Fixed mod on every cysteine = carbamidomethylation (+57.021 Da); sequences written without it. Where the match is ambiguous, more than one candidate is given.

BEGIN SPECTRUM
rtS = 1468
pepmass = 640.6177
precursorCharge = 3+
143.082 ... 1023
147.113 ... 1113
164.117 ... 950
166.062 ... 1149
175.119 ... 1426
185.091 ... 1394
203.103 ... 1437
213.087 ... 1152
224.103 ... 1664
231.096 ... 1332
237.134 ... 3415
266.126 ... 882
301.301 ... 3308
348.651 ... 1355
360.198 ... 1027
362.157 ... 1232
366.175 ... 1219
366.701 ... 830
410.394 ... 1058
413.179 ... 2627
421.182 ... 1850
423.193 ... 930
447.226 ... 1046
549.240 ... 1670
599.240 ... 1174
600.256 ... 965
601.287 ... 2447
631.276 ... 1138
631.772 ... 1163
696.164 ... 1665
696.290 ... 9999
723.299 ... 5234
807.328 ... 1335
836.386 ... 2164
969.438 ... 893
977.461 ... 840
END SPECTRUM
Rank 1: VHENENIGTTEPGEHQE, 90%
Mods: none
Chemical formula: C78H118N24O33
Calculated monoisotopic mass: 1918.8293 Da
Share of listed intensity explained: 62%
Bonds covered: 7 of 16
Termini: one end was not made by the enzyme
Order taken from the database: V1-H2, N4-N6, G8-E11, G13-E14, H15-E17
Identified fragments:
* 413.179 = y3
* 599.240 = y5
* 696.290 = y6
* 348.651 = y6 2+
* 237.134 = b2
* 366.175 = b3
* 723.299 = b6
* 362.157 = b6 2+
* 836.386 = b7
* 807.328 = y7-H2O
* 185.091 = internal-TT-H2O
* 203.103 = internal-TT
* 213.087 = internal-TE-H2O
* 231.096 = internal-TE
* 266.126 = internal-HQ
* 421.182 = internal-PGEH
* 549.240 = internal-PGEHQ

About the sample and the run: Sample origin: Homo sapiens. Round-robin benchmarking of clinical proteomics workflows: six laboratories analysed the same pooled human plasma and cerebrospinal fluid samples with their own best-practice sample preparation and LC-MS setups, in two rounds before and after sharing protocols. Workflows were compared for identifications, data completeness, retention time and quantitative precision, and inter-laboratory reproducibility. Protein digestion was performed with trypsin. Fragmentation | HCD.